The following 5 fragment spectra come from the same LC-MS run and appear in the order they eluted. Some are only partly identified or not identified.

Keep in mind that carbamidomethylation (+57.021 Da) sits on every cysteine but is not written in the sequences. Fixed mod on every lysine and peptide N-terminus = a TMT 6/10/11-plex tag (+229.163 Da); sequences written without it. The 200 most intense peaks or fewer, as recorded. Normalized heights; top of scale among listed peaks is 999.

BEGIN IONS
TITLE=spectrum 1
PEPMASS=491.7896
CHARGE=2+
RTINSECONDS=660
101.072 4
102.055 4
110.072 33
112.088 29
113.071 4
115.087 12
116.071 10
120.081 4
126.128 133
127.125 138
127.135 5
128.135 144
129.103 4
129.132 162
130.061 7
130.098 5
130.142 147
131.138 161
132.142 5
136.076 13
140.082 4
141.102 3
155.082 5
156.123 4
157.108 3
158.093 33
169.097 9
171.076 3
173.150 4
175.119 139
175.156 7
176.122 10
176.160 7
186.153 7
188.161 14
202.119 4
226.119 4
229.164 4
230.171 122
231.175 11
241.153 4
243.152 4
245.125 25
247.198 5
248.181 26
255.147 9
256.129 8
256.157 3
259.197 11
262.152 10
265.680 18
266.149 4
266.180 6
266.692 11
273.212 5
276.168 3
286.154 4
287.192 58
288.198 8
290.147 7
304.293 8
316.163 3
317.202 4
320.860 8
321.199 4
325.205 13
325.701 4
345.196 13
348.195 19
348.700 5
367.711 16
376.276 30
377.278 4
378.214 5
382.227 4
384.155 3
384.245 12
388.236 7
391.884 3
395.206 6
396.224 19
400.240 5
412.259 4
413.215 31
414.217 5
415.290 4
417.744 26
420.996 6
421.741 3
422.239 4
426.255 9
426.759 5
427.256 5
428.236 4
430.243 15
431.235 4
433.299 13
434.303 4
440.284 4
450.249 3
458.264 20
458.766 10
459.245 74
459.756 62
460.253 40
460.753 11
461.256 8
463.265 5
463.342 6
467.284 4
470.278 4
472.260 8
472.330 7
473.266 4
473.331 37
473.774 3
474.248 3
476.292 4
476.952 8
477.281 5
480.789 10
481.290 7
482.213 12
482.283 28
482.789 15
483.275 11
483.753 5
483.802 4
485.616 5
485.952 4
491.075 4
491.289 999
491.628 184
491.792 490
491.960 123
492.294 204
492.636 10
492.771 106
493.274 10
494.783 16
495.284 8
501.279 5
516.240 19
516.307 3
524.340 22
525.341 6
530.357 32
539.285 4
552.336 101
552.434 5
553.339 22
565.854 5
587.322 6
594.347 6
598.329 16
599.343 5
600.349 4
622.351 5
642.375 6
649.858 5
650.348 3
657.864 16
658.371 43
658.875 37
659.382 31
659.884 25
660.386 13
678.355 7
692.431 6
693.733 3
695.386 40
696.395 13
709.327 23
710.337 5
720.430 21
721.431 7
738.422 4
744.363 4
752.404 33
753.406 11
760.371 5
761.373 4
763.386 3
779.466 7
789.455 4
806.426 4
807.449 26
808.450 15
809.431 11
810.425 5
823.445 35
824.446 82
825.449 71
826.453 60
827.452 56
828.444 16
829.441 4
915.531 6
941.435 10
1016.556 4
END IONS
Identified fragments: 175.12 -> y1 +R, 262.15 -> y2 +S, 430.24 -> y4 +PA, 501.28 -> y5 +A, 598.33 -> y6 +P, 695.39 -> y7 +P, 348.20 -> y7++, 287.19 -> b1 +G, 384.25 -> b2 +P, 552.34 -> b4 +PA, 720.43 -> b6 +PA, 807.45 -> b7 +S, 157.11 -> y1-H2O, 158.09 -> y1-NH3, 245.13 -> y2-NH3, 316.16 -> y3-NH3, 413.22 -> y4-NH3, 483.28 -> y5-H2O, 678.36 -> y7-NH3, 789.46 -> b7-H2O, 259.20 -> a1, 524.34 -> a4, 692.43 -> a6, 779.47 -> a7, 482.28 -> precursor-H2O++, 491.29 -> precursor++, 256.13 -> PAS internal, 266.15 -> PPA internal, 112.09 -> Imm-R-NH3, 230.17 -> whole tag, 126.13 -> tag reporter, 127.13 -> tag reporter, 127.14 -> tag reporter, 128.14 -> tag reporter, 129.13 -> tag reporter, 130.14 -> tag reporter, 131.14 -> tag reporter, 132.14 -> tag reporter isotope, 176.12 -> y1 isotope, 231.18 -> whole tag isotope, 288.20 -> b1 isotope, 348.70 -> y7++ isotope, 414.22 -> y4-NH3 isotope, 482.79 -> precursor-H2O++ isotope, 491.79 -> precursor++ isotope, 492.29 -> precursor++ 2nd isotope, 525.34 -> a4 isotope, 553.34 -> b4 isotope, 696.40 -> y7 isotope, 721.43 -> b6 isotope, 808.45 -> b7 isotope
Top hit: GPPAPASR with an M+1 precursor
How sure: 99%
Modifications: only the fixed ones

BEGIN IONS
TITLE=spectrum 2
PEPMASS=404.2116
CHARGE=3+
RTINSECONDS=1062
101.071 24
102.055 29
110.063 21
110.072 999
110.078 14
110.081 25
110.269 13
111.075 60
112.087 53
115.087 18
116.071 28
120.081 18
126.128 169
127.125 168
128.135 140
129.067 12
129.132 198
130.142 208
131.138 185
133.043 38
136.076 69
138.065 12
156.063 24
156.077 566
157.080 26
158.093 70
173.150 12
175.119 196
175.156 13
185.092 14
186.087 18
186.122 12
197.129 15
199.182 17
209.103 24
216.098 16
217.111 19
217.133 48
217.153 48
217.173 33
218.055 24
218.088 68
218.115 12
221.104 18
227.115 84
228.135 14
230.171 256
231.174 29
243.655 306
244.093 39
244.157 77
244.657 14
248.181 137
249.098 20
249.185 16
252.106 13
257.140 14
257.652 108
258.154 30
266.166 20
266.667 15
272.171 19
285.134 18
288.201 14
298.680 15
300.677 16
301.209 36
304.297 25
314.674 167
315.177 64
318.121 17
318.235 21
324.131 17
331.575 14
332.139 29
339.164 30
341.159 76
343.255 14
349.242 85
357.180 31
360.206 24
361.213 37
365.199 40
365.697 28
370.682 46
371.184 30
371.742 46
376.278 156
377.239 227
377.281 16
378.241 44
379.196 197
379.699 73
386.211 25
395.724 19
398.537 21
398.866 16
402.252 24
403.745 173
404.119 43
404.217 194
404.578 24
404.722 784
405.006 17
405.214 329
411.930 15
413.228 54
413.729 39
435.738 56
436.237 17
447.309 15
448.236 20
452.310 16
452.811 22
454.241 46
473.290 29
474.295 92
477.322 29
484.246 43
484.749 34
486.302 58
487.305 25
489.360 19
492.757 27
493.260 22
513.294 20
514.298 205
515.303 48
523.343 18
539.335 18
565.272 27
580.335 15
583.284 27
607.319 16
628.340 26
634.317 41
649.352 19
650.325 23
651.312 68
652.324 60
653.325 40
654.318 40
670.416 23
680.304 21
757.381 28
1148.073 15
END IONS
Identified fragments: 156.08 -> y1 +H, 227.12 -> y2 +A, 341.16 -> y3 +N, 454.24 -> y4 +L, 583.28 -> y5 +E, 377.24 -> b1 +F, 514.30 -> b2 +H, 257.65 -> b2++, 628.34 -> b3 +N, 314.67 -> b3++, 757.38 -> b4 +E, 379.20 -> b4++, 435.74 -> b5++ +L, 492.76 -> b6++ +N, 138.07 -> y1-H2O, 209.10 -> y2-H2O, 324.13 -> y3-NH3, 565.27 -> y5-H2O, 680.30 -> y6-NH3, 370.68 -> b4-NH3++, 484.25 -> b6-NH3++, 349.24 -> a1, 486.30 -> a2, 398.54 -> precursor-NH3+++, 158.09 -> NA-CO internal, 186.09 -> NA internal, 216.10 -> NE-CO internal, 228.14 -> LN internal, 244.09 -> NE internal, 339.16 -> NEL-H2O internal, 357.18 -> NEL internal, 102.06 -> Imm-E, 110.07 -> Imm-H, 120.08 -> Imm-F, 230.17 -> whole tag, 126.13 -> tag reporter, 127.13 -> tag reporter, 128.14 -> tag reporter, 129.13 -> tag reporter, 130.14 -> tag reporter, 131.14 -> tag reporter, 157.08 -> y1 isotope, 231.17 -> whole tag isotope, 258.15 -> b2++ isotope, 315.18 -> b3++ isotope, 371.18 -> b4-NH3++ isotope, 378.24 -> b1 isotope, 379.70 -> b4++ isotope, 436.24 -> b5++ isotope, 484.75 -> b6-NH3++ isotope, 487.31 -> a2 isotope, 493.26 -> b6++ isotope, 515.30 -> b2 isotope
Top hit: FHNELNAH
How sure: 99%
Modifications: only the fixed ones; Organism: Rattus norvegicus

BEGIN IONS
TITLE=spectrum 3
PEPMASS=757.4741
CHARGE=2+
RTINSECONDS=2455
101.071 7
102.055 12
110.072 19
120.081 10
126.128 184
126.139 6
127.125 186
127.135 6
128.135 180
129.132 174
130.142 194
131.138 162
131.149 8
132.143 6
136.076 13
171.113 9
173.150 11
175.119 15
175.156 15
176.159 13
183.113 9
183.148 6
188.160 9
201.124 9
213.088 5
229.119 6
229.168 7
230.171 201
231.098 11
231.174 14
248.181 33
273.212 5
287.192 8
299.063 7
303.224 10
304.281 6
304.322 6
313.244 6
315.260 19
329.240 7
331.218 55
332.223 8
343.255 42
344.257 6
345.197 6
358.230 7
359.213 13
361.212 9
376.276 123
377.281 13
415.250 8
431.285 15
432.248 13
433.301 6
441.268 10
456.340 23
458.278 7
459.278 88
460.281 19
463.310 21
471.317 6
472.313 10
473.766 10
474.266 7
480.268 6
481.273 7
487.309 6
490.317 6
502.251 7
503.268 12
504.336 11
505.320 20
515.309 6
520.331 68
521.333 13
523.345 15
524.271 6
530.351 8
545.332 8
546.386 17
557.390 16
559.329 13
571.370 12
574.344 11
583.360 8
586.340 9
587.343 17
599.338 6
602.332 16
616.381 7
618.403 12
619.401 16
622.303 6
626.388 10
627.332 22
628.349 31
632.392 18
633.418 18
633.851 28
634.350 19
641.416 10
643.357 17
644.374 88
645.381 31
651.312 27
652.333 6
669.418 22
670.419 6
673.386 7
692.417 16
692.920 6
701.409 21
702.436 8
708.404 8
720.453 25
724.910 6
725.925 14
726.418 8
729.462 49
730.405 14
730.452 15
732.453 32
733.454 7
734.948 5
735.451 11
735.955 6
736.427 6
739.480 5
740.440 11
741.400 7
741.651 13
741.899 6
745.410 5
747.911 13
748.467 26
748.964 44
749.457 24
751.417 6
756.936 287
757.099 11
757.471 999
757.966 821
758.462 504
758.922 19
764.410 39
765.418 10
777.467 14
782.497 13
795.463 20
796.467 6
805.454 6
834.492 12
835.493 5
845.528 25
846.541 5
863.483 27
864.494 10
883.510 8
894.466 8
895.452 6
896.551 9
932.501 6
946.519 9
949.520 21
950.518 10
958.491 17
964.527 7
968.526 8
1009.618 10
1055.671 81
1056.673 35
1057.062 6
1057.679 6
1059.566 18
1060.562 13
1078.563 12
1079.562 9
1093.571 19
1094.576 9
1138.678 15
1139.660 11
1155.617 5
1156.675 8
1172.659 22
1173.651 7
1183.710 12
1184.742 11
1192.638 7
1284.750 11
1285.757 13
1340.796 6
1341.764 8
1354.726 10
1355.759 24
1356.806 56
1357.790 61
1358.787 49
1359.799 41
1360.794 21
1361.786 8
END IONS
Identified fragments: 376.28 -> y1 +K, 505.32 -> y2 +E, 618.40 -> y3 +L, 732.45 -> y4 +N, 845.53 -> y5 +L, 1055.67 -> y7 +PI, 1183.71 -> y8 +Q, 331.22 -> b1 +T, 459.28 -> b2 +Q, 669.42 -> b4 +PI, 782.50 -> b5 +L, 896.55 -> b6 +N, 1009.62 -> b7 +L, 1138.68 -> b8 +E, 487.31 -> y2-H2O, 583.36 -> y8-H2O++, 441.27 -> b2-H2O, 303.22 -> a1, 431.29 -> a2, 641.42 -> a4, 748.47 -> precursor-H2O++, 748.96 -> precursor-NH3++, 757.47 -> precursor++, 101.07 -> Imm-Q, 102.06 -> Imm-E, 230.17 -> whole tag, 126.13 -> tag reporter, 127.13 -> tag reporter, 127.14 -> tag reporter, 128.14 -> tag reporter, 129.13 -> tag reporter, 130.14 -> tag reporter, 131.14 -> tag reporter, 131.15 -> tag reporter, 132.14 -> tag reporter isotope, 231.17 -> whole tag isotope, 332.22 -> b1 isotope, 377.28 -> y1 isotope, 460.28 -> b2 isotope, 670.42 -> b4 isotope, 733.45 -> y4 isotope, 757.97 -> precursor++ isotope, 758.46 -> precursor++ 2nd isotope, 1056.67 -> y7 isotope, 1057.68 -> y7 2nd isotope
Top hit: TQPILNLEK
How sure: 99%
Modifications: only the fixed ones; Organism: Rattus norvegicus

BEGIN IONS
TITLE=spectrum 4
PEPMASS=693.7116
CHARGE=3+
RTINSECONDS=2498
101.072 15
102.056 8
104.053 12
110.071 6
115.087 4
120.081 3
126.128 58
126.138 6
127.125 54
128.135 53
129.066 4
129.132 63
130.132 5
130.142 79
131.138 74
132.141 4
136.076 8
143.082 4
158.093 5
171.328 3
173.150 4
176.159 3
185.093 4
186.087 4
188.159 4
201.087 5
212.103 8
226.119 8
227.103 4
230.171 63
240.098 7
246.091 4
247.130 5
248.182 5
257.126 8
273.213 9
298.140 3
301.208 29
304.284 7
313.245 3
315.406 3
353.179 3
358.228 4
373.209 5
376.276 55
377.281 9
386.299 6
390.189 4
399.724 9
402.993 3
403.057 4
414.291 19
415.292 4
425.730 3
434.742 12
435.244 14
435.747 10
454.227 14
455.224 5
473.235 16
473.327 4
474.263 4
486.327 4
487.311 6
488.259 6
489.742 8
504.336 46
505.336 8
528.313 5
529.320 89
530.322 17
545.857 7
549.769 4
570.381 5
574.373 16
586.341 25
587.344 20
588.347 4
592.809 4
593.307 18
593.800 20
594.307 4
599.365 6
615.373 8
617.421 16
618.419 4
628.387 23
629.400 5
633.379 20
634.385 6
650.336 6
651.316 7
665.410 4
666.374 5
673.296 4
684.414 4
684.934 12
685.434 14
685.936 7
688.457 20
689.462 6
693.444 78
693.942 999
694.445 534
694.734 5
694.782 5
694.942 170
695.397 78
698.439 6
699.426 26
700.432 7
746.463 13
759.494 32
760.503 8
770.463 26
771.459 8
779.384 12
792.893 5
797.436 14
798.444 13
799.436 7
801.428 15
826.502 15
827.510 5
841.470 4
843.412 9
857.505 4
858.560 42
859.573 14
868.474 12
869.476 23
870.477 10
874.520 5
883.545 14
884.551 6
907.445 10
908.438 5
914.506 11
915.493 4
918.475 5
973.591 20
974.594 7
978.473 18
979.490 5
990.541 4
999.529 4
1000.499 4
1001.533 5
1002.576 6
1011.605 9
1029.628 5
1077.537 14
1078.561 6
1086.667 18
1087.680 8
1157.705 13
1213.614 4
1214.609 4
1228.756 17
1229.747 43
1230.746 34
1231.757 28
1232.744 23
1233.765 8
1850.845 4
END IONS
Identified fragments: 376.28 -> y1 +K, 504.34 -> y2 +Q, 633.38 -> y3 +E, 746.46 -> y4 +L, 874.52 -> y5 +Q, 1002.58 -> y6 +Q, 488.26 -> b2 +Q[+0.9840]E, 651.32 -> b3 +Y, 779.38 -> b4 +Q, 907.45 -> b5 +Q, 978.47 -> b6 +A, 1077.54 -> b7 +V, 486.33 -> y2-H2O, 487.31 -> y2-NH3, 615.37 -> y3-H2O, 857.51 -> y5-NH3, 101.07 -> Imm-Q, 102.06 -> Imm-E, 136.08 -> Imm-Y, 230.17 -> whole tag, 126.13 -> tag reporter, 127.13 -> tag reporter, 128.14 -> tag reporter, 129.13 -> tag reporter, 130.13 -> tag reporter, 130.14 -> tag reporter, 131.14 -> tag reporter, 132.14 -> tag reporter isotope, 377.28 -> y1 isotope, 505.34 -> y2 isotope, 634.39 -> y3 isotope
Top hit: Q[+0.9840]EYQQAVQQLEQK
How sure: 55%
Alternatives: QEYQ[+0.9840]QAVQQLEQK (confidence 35%)
Localization is not certain.
Organism: Rattus norvegicus

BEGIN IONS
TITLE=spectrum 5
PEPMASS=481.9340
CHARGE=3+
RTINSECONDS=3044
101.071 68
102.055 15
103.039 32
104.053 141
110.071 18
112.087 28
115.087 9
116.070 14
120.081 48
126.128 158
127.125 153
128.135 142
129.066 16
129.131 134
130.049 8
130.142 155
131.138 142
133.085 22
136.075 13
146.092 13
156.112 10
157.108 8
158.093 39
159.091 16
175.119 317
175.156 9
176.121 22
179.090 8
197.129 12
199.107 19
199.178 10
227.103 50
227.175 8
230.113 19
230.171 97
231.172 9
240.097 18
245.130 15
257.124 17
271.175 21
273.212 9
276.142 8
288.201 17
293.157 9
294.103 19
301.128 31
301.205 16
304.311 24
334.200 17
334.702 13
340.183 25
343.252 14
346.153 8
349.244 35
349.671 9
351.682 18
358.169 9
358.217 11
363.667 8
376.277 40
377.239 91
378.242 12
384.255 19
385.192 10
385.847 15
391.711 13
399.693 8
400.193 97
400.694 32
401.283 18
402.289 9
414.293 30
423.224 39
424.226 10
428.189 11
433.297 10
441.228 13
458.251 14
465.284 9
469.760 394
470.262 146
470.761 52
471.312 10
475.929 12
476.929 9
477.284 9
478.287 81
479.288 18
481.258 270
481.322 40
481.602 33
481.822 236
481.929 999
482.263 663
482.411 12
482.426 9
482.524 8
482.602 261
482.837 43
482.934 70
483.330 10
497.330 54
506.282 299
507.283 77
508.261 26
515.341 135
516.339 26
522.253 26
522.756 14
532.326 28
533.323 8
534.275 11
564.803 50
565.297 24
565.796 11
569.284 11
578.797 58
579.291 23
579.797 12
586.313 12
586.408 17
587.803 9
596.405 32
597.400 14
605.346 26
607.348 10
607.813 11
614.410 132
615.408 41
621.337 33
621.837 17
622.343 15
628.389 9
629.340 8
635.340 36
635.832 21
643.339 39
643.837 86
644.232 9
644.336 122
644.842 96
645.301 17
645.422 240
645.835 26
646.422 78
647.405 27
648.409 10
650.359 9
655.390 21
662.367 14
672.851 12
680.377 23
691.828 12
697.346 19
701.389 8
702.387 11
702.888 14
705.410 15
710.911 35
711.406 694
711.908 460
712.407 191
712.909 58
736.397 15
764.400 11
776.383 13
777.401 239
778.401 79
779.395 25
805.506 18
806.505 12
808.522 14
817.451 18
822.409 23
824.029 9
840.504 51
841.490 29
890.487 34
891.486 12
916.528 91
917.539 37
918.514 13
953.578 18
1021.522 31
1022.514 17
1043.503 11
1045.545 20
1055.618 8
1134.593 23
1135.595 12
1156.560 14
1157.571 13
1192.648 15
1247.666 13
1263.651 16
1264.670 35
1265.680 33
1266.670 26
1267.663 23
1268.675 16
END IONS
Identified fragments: 175.12 -> y1 +R, 288.20 -> y2 +I, 401.28 -> y3 +L, 532.33 -> y4 +M, 645.42 -> y5 +I, 391.71 -> y6++ +D[+21.9819], 469.76 -> y8++ +VG, 534.28 -> y9++ +E, 377.24 -> b1 +F, 506.28 -> b2 +E, 605.35 -> b3 +V, 662.37 -> b4 +G, 1043.50 -> b7 +D[+21.9819]IM, 157.11 -> y1-H2O, 158.09 -> y1-NH3, 271.18 -> y2-NH3, 384.26 -> y3-NH3, 628.39 -> y5-NH3, 764.40 -> y6-H2O, 822.41 -> y7-NH3, 349.24 -> a1, 478.29 -> a2, 475.93 -> precursor-H2O+++, 481.93 -> precursor+++, 294.10 -> VGD[+21.9819] internal, 358.22 -> IML internal, 102.06 -> Imm-E, 104.05 -> Imm-M, 112.09 -> Imm-R-NH3, 120.08 -> Imm-F, 230.17 -> whole tag, 126.13 -> tag reporter, 127.13 -> tag reporter, 128.14 -> tag reporter, 129.13 -> tag reporter, 130.14 -> tag reporter, 131.14 -> tag reporter, 176.12 -> y1 isotope, 231.17 -> whole tag isotope, 378.24 -> b1 isotope, 402.29 -> y3 isotope, 470.26 -> y8++ isotope, 470.76 -> y8++ 2nd isotope, 479.29 -> a2 isotope, 482.26 -> precursor+++ isotope, 507.28 -> b2 isotope, 646.42 -> y5 isotope
Top hit: FEVGDIMLIR plus a sodium ion in place of a proton (+21.982 Da), site not determined
How sure: 90%
Organism: Rattus norvegicus

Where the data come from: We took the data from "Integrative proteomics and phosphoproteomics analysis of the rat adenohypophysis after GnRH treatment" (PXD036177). Species: Rattus norvegicus. Recorded for this sample: material: adenohypophysis; multiplexed conditions: negative control and GnRH (gonadorelin) treated. The enzyme used for digestion was trypsin. Peptides were fragmented with HCD and the spectra were recorded on Q Exactive HF.